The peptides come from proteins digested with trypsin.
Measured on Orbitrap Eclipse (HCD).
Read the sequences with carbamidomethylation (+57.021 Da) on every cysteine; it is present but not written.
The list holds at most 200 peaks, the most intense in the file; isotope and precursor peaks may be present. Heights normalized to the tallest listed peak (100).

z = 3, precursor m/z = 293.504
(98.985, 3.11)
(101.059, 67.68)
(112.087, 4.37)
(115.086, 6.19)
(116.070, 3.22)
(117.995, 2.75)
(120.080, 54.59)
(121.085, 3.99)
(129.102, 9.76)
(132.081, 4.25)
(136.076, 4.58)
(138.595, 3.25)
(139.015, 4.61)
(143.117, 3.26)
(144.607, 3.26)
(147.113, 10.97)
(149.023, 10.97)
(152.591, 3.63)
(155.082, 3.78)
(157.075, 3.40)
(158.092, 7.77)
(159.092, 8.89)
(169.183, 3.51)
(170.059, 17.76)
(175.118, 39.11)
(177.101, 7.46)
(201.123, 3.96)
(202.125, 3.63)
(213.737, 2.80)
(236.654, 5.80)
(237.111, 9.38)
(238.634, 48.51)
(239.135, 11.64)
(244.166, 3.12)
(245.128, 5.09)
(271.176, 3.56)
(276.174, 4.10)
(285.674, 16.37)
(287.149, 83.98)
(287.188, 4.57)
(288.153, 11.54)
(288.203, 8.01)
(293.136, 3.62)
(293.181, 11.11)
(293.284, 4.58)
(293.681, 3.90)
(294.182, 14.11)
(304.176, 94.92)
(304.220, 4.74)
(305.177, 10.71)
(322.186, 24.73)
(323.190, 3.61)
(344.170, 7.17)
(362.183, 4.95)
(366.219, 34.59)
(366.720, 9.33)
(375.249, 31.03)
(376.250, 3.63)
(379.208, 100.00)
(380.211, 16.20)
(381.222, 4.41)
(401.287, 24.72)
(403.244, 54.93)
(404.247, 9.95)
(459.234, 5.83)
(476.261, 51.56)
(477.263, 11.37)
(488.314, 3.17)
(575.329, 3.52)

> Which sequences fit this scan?
1. FRVPGFR [99%]

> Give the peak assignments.
| m/z | ion |
|---|---|
| 379.21 | y3+ |
| 304.18 | b2+ |
| 287.15 | b2-NH3+ |
| 403.24 | b3+ |
| 120.08 | Imm-F |
| 476.26 | y4+ |
| 238.63 | y4++ |
| 175.12 | y1+ |
| 366.22 | y6++ |
| 375.25 | a3+ |
| 322.19 | y2+ |
| 380.21 | y3+ isotope |
| 239.14 | y4++ isotope |
| 288.15 | b2-NH3+ isotope |
| 477.26 | y4+ isotope |
| 305.18 | b2+ isotope |
| 404.25 | b3+ isotope |
| 366.72 | y6++ isotope |
| 158.09 | y1-NH3+ |
| 459.23 | y4-NH3+ |
| 362.18 | y3-NH3+ |
| 112.09 | Imm-R-NH3 |
| 121.09 | Imm-F isotope |
| 155.08 | PG internal |
| 152.59 | b2++ |
| 376.25 | a3+ isotope |
| 323.19 | y2+ isotope |
| 575.33 | y5+ |

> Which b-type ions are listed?
b2 and b3.